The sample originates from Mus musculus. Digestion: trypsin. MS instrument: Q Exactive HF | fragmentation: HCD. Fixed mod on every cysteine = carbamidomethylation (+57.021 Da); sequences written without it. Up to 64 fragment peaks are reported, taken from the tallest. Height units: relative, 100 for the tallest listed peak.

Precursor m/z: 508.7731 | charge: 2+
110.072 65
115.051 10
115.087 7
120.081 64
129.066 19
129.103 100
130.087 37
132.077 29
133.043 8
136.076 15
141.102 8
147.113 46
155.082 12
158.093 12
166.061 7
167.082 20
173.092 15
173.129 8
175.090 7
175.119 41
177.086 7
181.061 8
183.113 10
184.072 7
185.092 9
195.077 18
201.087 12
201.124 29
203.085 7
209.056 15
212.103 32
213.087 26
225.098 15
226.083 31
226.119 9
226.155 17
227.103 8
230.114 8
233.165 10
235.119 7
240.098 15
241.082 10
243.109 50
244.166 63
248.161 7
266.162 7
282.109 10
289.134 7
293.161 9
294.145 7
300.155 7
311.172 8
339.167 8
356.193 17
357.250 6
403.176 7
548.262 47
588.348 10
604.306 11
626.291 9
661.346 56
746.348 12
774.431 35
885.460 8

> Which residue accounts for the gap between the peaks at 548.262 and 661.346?
The difference is 113.084, which corresponds to leucine or isoleucine (L/I), residue mass 113.084.

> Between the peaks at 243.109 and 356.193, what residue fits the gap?
Gap of 113.084 observed, consistent with residue mass 113.084 for leucine or isoleucine (L/I).

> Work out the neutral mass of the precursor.
The value is 1015.532 Da, the product of (m/z − 1.00728) and 2.

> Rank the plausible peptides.
NQIIGANMR
Match confidence: near certain
Lower-ranked matches: -

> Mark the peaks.
158.093 y1-NH3
175.119 y1
225.098 b2-H2O
226.083 b2-NH3
243.109 b2
289.134 y2-NH3
339.167 b3-NH3
356.193 b3
403.176 y3-NH3
548.262 y5
661.346 y6
774.431 y7
885.460 y8-NH3

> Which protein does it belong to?
Unconventional myosin-Va (Myo5c, E9Q1F5), residues 230 to 238.

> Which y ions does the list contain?
y1, y5, y6 and y7.

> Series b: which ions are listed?
b2 and b3.

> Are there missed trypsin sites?
Zero missed sites.